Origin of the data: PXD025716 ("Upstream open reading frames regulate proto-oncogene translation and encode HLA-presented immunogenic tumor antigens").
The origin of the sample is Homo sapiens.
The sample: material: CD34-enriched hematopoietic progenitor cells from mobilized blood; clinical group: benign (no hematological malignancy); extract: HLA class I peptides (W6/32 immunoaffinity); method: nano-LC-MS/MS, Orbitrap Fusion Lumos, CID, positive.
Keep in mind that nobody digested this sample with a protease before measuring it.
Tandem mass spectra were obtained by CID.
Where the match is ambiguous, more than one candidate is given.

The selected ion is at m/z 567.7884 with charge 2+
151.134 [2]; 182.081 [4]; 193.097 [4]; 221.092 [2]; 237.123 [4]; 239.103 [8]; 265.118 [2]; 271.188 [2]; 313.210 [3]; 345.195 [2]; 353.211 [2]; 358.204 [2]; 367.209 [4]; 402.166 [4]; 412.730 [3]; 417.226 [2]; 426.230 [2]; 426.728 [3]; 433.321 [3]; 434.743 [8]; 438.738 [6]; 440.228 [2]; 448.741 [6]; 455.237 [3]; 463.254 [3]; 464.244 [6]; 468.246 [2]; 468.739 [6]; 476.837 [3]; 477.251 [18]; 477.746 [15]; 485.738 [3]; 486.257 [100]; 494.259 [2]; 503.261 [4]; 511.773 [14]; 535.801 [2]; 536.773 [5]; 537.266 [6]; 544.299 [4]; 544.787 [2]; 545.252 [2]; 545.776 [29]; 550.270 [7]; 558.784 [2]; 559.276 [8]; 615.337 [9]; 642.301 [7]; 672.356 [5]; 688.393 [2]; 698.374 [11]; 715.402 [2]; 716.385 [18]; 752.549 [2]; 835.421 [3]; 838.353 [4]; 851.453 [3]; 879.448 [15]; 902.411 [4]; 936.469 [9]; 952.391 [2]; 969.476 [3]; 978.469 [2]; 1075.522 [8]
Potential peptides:
1. RRTFATYGY | 99%
Mods: none | Formula: C52H75N15O14 | Monoisotopic mass: 1133.5618 Da | Mass error: +0.4 ppm | Bonds covered: 5 of 8 | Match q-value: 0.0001 | Protein match: Pre-mRNA-processing factor 17 (CDC40, O60508) | Neutral mass: 1133.562 Da | Residues whose order the peaks leave open: T3-T6
Fragment assignments:
182.081	y1
239.103	y2
402.166	y3
978.469	y8
313.210	b2
367.209	b6^2
448.741	b7^2
477.251	b8^2
221.092	y2-H2O
544.299	b4-NH3
615.337	b5-NH3
715.402	b6-H2O
716.385	b6-NH3
358.204	b6-H2O^2
879.448	b7-NH3
440.228	b7-NH3^2
936.469	b8-NH3
468.246	b8-H2O^2
468.739	b8-NH3^2
558.784	parent-H2O^2
559.276	parent-NH3^2